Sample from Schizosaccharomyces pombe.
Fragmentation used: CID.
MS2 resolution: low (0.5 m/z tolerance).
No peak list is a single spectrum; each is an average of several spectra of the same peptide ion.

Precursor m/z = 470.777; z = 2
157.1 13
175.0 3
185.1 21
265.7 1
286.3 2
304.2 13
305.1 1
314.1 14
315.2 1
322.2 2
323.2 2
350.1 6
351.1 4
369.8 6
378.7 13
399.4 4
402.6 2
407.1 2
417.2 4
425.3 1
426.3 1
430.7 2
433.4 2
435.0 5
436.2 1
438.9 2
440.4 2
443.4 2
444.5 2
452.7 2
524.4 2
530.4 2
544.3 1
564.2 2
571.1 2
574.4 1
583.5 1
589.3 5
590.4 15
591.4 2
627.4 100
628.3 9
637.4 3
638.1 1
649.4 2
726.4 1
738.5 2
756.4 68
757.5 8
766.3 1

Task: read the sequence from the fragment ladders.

The 2+ precursor ion, m/z 470.777, has neutral mass 939.539 Da.

y ions read from the C-terminal end; the starting point is water plus a proton (19.018):
y1 175.0: +156.0 = R
y2 304.2: +129.2 = E
y3 417.2: +113.0 = L/I
y4 530.4: +113.2 = L/I
y5 627.4: +97.0 = P
y6 756.4: +129.0 = E
What remains between the final y ion and the whole peptide (MH+)? 184.1 = a gap that may be A + L/I, or P + S (this step gives no order)

With a proton (1.007) as the starting point, the b ladder from the N-terminus reads:
b2 185.1: +184.1 = a gap that may be A + L/I, or P + S (this step gives no order)
b3 314.1: +129.0 = E
b? 637.4: +323.3 = a gap that may be H + W (this step gives no order)
How far from the last b ion to MH+ minus water? 285.1 = a gap that may be E + R, or V + W (this step gives no order)

Putting the steps together: [gap 184.1]EPLLER. This is not a full sequence. Leu and Ile weigh the same, so both are written L.

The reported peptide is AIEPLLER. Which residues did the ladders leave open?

- AI: calculated 184.121, observed 184.1
Calculated mass 939.539 Da; observed 939.539 Da.

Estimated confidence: 99%
Peak identities:
a2 or y1-H2O: 157.1
y1: 175.0
b2: 185.1
y2: 304.2
b3: 314.1
y6++: 378.7
y3: 417.2
y4: 530.4
y5: 627.4
y5 isotope: 628.3
b6: 637.4
y6: 756.4
y6 isotope: 757.5